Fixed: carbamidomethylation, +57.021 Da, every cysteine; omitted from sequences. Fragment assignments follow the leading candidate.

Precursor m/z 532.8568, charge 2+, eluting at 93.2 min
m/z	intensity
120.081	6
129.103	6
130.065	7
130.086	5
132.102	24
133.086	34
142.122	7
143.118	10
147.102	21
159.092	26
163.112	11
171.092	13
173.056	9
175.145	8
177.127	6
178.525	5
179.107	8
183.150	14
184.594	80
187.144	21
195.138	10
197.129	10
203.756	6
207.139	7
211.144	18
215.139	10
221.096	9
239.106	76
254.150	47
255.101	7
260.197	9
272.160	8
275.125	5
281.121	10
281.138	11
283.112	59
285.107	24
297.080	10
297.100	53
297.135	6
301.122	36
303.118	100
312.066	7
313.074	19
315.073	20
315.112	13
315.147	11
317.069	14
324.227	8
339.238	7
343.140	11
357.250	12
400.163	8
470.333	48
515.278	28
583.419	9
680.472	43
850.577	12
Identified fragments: 129.103 y1-H2O, 130.086 y1-NH3, 187.144 a2, 197.129 b2-H2O, 215.139 b2, 254.150 b3-H2O, 260.197 y2, 272.160 b3, 470.333 y4, 583.419 y5, 680.472 y6, 850.577 y8
Best hit: LTGIPLPLIK
P(correct): 99%
Close rivals: none
Molecular formula: C52H93N11O12
Monoisotopic mass: 1063.7005 Da
Mass error: -1.4 ppm
Explained intensity: 20%
Bond coverage: 6 of 9
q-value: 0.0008
From protein: Cyclin-dependent kinase 2 (CDK2, P24941)
Taxon: Homo sapiens
Precursor neutral mass: 1063.699 Da
Stretches of unproven order: L1-T2, P7-L8, I9-K10

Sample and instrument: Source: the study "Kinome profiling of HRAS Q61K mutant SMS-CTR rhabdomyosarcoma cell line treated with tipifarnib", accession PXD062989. The sample derives from Homo sapiens. Recorded for this sample: strain: SMS-CTR; material: rhabdomyosarcoma cell line; genotype: HRAS Q61K mutant; extract: multiplexed kinase inhibitor bead enrichment. The sample was digested using trypsin. Data were collected with HCD fragmentation on Q Exactive HF.